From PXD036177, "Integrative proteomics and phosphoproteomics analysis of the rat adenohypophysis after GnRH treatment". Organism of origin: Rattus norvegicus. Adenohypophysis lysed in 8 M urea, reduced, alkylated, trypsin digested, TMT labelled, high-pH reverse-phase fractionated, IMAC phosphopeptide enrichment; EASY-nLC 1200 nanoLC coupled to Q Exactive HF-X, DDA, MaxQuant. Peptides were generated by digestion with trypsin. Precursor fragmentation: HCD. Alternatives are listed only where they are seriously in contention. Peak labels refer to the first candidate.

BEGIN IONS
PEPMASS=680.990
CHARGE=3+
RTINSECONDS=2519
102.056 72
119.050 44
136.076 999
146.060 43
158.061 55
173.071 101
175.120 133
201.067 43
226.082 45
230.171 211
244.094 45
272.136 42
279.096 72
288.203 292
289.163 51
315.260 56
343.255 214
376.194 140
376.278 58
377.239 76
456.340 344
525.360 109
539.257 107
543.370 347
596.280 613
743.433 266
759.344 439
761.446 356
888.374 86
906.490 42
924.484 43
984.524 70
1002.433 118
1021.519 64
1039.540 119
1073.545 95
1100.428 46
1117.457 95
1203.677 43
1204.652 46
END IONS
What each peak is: 175.120 [y1+], 289.163 [y2+], 376.194 [y3+], 539.257 [y4+], 596.280 [y5+], 759.344 [y6+], 1002.433 [y8+], 1117.457 [y9+], 343.255 [b1+], 456.340 [b2+], 543.370 [b3+], 761.446 [b4+], 1039.540 [b6+], 272.136 [y2-NH3+], 1100.428 [y9-NH3+], 525.360 [b3-H2O+], 743.433 [b4-H2O+], 906.490 [b5-H2O+], 1021.519 [b6-H2O+], 315.260 [a1+], 226.082 [internal NE-H2O], 244.094 [internal NE], 279.096 [internal YD], 102.056 [immonium E], 136.076 [immonium Y], 230.171 [intact tag]
Candidates, best first: {"[+229.1629]-LISW[+31.9898]YDNEYGYSNR": 0.90}
Molecular formula: C89[13C]4H130N21[15N]O30 | Explained intensity: 82% | Backbone bonds with an ion: 12 of 13 | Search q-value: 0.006 | Observed mass: 2039.948 Da | Order taken from the database: N7-E8